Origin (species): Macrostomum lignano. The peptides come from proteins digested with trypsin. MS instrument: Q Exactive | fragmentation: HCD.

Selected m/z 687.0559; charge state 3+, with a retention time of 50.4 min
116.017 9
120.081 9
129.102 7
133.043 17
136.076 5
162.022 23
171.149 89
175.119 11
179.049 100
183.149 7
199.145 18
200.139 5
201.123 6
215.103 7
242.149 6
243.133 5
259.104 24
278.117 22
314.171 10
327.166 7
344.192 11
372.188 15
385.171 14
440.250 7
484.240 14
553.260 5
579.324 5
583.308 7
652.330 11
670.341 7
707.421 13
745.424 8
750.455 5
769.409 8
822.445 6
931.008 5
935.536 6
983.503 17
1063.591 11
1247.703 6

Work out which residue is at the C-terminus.
That is arginine (R).

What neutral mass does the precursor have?
The neutral mass is 2058.146 Da, from (m/z − 1.00728) × 3.

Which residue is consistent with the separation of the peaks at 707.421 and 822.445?
The gap comes to 115.024. The residue that fits is aspartate (D), residue mass 115.027.

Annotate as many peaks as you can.
136.08 is imm Y, 171.15 is a2, 175.12 is y1, 199.15 is b2, 259.10 is int. SGN, 314.17 is int. LEA, 372.19 is int. DKQ, 579.32 is y4, 707.42 is y5, 745.42 is y12^2, 822.45 is y6, 931.01 is y16^2, 935.54 is y7, 1063.59 is y8, 1247.70 is y10

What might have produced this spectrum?
VVSGNILEAIQLDKQLYR
Conf.: 99%

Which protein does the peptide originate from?
Paramyosin (A0A1I8JI03), residues 766 to 783; the same sequence is also encoded elsewhere (other genes: 3).

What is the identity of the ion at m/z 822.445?
m/z 822.445, ion y6, the last 6 residues (DKQLYR), charge 1+.